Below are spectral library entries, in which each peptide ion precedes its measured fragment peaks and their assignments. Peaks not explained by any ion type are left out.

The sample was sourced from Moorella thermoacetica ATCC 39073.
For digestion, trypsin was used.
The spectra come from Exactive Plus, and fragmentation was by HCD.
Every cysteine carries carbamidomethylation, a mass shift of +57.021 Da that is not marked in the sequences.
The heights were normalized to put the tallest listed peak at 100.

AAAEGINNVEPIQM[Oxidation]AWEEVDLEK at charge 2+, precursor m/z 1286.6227
```
(258.108 16%) "internal-AEG"
(389.239 15%) "y3"
(400.181 20%) "b5"
(485.271 20%) "a6"
(504.267 35%) "y4"
(513.263 21%) "b6"
(603.330 14%) "y5"
(610.282 15%) "b7-NH3"
(724.321 19%) "b8-NH3"
(732.380 21%) "y6"
(823.392 19%) "b9-NH3"
(840.418 23%) "b9"
(861.415 27%) "y7"
(1047.503 27%) "y8"
(1118.532 25%) "y9"
(1376.612 14%) "y11-NH3"
(1539.763 74%) "y13-CH4SO"
(1603.766 100%) "y13"
(1668.796 27%) "y14-CH4SO"
(1714.797 20%) "y14-H2O"
(1732.803 38%) "y14"
```
P(correct): 0.90

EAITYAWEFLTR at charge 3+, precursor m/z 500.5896
```
(120.080 97%) "imm(F)"
(136.075 34%) "imm(Y)"
(158.092 15%) "y1-NH3"
(159.091 95%) "imm(W)"
(175.118 63%) "y1"
(197.127 8%) "internal-IT-H2O"
(215.138 20%) "internal-IT"
(237.121 28%) "internal-TY-CO"
(258.122 9%) "internal-AW"
(265.117 20%) "internal-TY"
(276.165 23%) "y2"
(316.126 8%) "internal-WE"
(336.154 9%) "internal-TYA"
(389.247 37%) "y3"
(397.206 15%) "b4-H2O"
(536.315 100%) "y4"
(560.271 14%) "b5-H2O"
(647.340 16%) "y5-H2O"
(665.359 74%) "y5"
(851.432 21%) "y6"
(922.475 16%) "y7"
```
P(correct): 0.99

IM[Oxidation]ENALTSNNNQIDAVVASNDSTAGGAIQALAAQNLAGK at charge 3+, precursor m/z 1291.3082
```
(275.171 52%) "y3"
(388.147 10%) "internal-ASND"
(388.255 23%) "y4"
(390.167 11%) "b3"
(462.163 11%) "internal-M[Oxidation]ENA"
(502.297 48%) "y5"
(504.210 11%) "b4"
(558.221 19%) "b5-NH3"
(575.248 41%) "b5"
(613.332 19%) "y6-NH3"
(630.357 42%) "y6"
(671.306 18%) "b6-NH3"
(688.331 29%) "b6"
(701.393 94%) "y7"
(771.367 14%) "b7-H2O"
(772.438 100%) "y8"
(789.380 15%) "b7"
(885.517 52%) "y9"
(956.556 59%) "y10"
(1067.582 23%) "y11-NH3"
(1084.610 71%) "y11"
(1197.696 56%) "y12"
(1268.730 24%) "y13"
(1325.755 31%) "y14"
(1382.771 99%) "y15"
(1442.652 11%) "b13-NH3"
(1453.814 37%) "y16"
(1554.855 19%) "y17"
(1641.875 18%) "y18"
(1727.791 11%) "b16-NH3"
(1756.902 11%) "y19"
(1958.000 17%) "y21"
(2029.031 16%) "y22"
```
P(correct): 0.99